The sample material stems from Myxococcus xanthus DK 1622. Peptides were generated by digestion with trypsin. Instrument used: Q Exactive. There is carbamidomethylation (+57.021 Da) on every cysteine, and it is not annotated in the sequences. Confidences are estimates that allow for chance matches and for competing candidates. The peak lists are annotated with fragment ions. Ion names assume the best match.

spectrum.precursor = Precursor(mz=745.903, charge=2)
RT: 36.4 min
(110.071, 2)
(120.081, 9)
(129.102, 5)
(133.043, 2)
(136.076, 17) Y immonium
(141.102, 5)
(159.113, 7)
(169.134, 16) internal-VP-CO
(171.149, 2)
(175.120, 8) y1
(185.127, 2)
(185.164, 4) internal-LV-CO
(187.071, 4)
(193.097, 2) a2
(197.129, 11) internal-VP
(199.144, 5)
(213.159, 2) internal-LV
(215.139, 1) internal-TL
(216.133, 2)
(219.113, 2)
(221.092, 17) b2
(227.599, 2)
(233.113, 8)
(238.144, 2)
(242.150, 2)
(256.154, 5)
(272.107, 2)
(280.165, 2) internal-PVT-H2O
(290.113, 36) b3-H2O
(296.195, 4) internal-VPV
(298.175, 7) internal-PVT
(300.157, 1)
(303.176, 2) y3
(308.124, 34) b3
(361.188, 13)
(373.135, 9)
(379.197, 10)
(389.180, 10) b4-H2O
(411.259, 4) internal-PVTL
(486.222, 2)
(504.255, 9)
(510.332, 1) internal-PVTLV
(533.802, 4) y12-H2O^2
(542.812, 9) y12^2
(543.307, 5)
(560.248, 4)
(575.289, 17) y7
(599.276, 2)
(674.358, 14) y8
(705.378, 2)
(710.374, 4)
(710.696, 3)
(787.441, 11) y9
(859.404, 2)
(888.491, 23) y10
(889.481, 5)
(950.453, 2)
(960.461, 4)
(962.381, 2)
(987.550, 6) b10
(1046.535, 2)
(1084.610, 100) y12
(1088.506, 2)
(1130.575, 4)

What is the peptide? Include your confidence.
YGSVPVTLVASGGGAR, very strong

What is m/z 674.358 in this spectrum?
The signal at m/z 674.358 is annotated y8: the last 8 residues (VASGGGAR), charge 1+.